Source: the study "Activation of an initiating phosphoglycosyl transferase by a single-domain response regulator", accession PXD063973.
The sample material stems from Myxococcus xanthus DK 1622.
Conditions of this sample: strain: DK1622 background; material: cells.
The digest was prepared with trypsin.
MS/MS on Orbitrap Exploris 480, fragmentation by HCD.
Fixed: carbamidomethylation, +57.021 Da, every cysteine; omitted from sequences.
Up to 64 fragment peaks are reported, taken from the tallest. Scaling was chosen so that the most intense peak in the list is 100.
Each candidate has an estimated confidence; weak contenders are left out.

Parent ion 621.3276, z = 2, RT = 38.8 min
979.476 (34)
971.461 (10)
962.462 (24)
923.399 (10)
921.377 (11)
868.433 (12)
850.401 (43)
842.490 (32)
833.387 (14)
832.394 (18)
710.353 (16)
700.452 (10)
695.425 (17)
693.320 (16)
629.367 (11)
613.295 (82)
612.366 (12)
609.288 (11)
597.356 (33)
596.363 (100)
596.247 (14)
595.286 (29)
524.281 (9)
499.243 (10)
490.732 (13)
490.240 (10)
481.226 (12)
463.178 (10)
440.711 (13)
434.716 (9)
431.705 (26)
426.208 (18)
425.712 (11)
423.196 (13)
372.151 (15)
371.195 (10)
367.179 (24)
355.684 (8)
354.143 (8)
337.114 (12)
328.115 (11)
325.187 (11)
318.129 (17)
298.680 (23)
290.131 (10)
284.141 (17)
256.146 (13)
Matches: {"QIEQNPWTLL": 0.65}
Peak assignments: 354.143 -> int. EQN-H2O; 371.195 -> b3; 372.151 -> int. EQN; 499.243 -> b4; 595.286 -> b5-H2O; 613.295 -> b5; 629.367 -> y5; 693.320 -> b6-NH3; 710.353 -> b6; 979.476 -> b8-H2O